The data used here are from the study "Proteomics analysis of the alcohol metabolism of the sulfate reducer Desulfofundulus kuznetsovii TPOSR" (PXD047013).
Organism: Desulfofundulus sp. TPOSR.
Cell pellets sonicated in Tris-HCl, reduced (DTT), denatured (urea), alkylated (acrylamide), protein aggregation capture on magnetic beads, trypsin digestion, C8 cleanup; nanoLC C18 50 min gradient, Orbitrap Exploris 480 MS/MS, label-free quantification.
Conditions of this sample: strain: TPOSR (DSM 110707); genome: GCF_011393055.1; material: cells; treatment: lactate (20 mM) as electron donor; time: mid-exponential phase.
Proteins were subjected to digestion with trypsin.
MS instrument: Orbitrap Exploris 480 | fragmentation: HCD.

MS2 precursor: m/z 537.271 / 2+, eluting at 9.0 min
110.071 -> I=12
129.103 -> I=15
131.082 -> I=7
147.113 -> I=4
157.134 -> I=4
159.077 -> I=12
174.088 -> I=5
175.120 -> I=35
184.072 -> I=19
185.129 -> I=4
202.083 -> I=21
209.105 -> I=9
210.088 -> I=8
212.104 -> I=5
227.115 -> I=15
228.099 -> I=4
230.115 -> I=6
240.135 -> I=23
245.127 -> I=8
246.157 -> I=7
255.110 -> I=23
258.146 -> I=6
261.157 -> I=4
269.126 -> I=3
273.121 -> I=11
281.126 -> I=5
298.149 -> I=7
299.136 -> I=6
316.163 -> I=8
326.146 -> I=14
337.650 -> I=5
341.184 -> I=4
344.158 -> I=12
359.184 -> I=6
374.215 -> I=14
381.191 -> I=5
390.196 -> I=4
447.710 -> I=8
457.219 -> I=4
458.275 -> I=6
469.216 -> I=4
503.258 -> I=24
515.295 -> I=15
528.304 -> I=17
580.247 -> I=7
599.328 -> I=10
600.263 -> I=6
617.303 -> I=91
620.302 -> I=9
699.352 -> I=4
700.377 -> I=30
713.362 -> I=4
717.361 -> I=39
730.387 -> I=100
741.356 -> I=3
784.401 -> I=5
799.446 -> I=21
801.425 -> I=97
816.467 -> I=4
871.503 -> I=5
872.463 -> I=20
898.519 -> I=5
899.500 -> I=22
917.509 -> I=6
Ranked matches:
1) GGSAALNEQAR	secure, 99%
Mods: none | Formula: C42H72N16O17 | Explained intensity: 60% | Bonds covered: 8 of 10 | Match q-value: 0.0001 | Source protein: Cyclic nucleotide-binding domain-containing protein (SAMN02745219_00165, A0A1M6AJ54) | Measured neutral mass: 1072.527 Da | Stretches of unproven order: G1-S3
Annotated peaks:
110.071 -> I=12 [none]
129.103 -> I=15 [none]
131.082 -> I=7 [internal SA-CO]
147.113 -> I=4 [none]
157.134 -> I=4 [internal AL-CO]
159.077 -> I=12 [internal SA]
174.088 -> I=5 [a3]
175.120 -> I=35 [y1]
184.072 -> I=19 [b3-H2O]
185.129 -> I=4 [internal AL]
202.083 -> I=21 [b3]
209.105 -> I=9 [none]
210.088 -> I=8 [none]
212.104 -> I=5 [internal SAA-H2O]
227.115 -> I=15 [none]
228.099 -> I=4 [none]
230.115 -> I=6 [internal SAA]
240.135 -> I=23 [none]
245.127 -> I=8 [a4]
246.157 -> I=7 [y2]
255.110 -> I=23 [b4-H2O]
258.146 -> I=6 [none]
261.157 -> I=4 [none]
269.126 -> I=3 [none]
273.121 -> I=11 [b4]
281.126 -> I=5 [none]
298.149 -> I=7 [none]
299.136 -> I=6 [none]
316.163 -> I=8 [a5]
326.146 -> I=14 [b5-H2O]
337.650 -> I=5 [none]
341.184 -> I=4 [none]
344.158 -> I=12 [b5]
359.184 -> I=6 [none]
374.215 -> I=14 [y3]
381.191 -> I=5 [none]
390.196 -> I=4 [none]
447.710 -> I=8 [none]
457.219 -> I=4 [none]
458.275 -> I=6 [none]
469.216 -> I=4 [none]
503.258 -> I=24 [y4]
515.295 -> I=15 [none]
528.304 -> I=17 [none]
580.247 -> I=7 [none]
599.328 -> I=10 [none]
600.263 -> I=6 [none]
617.303 -> I=91 [y5]
620.302 -> I=9 [none]
699.352 -> I=4 [none]
700.377 -> I=30 [none]
713.362 -> I=4 [y6-NH3]
717.361 -> I=39 [none]
730.387 -> I=100 [y6]
741.356 -> I=3 [none]
784.401 -> I=5 [y7-NH3]
799.446 -> I=21 [none]
801.425 -> I=97 [y7]
816.467 -> I=4 [none]
871.503 -> I=5 [none]
872.463 -> I=20 [y8]
898.519 -> I=5 [none]
899.500 -> I=22 [none]
917.509 -> I=6 [none]
Probable second peptide in the scan: HAENQKADPPFDGGK (3+), giving y1 147.113, b2 209.105, y3 261.157, b5 580.247, y6 620.302, y7 717.361